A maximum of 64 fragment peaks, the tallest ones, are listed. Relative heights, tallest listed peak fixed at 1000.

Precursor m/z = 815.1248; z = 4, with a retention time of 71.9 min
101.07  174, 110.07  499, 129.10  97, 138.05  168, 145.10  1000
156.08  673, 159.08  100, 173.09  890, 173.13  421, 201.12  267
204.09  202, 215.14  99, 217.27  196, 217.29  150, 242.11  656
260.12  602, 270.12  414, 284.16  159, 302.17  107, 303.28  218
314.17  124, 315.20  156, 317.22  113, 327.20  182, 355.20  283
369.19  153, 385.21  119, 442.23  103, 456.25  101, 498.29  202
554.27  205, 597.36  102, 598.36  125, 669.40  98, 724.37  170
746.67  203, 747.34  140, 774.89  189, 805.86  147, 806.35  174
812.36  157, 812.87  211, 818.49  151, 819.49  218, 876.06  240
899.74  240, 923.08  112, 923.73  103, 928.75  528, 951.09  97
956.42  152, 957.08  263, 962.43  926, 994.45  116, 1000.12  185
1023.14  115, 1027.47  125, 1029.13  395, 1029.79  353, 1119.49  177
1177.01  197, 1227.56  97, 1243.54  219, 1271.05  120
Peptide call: TASLTSASSVDGSRPQAC(cam)THSESSEGLGQVNH, 90%
Molecular formula: C129H209N43O54S; Cleavages seen: 15 of 31; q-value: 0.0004; Species: Homo sapiens; Measured neutral mass: 3256.470 Da; Cleavage: one end was not made by the enzyme; Residues whose order the peaks leave open: T1-A2, S8-V10, G12-H20, S21-E22, S23-E25, G26-L27, G28-Q29
What each peak is: immonium Q 101.07, immonium H 110.07, a2 145.10, y1 156.08, int(AS) 159.08, b2 173.09, int(SL-CO) 173.13, int(SL) 201.12, int(LT) 215.14, b3-H2O 242.11, b3 260.12, y2 270.12, int(SLT-H2O) 284.16, int(SLT) 302.17, b4-H2O 355.20, y3 369.19, b5-H2O 456.25, y5 554.27, y7 724.37, y21³⁺ 746.67, y25³⁺ 876.06, y26³⁺ 899.74, y27³⁺ 928.75, y28³⁺ 962.43, y29³⁺ 1000.12, y10 1027.47, y30³⁺ 1029.13, y21²⁺ 1119.49, y22²⁺ 1177.01, y12 1243.54

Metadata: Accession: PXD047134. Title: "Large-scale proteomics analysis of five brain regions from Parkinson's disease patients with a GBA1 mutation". Source species: Homo sapiens. Conditions of this sample: material: brain tissue; clinical group: idiopathic Parkinson's disease. Digested with trypsin. Acquisition: HCD on Q Exactive HF.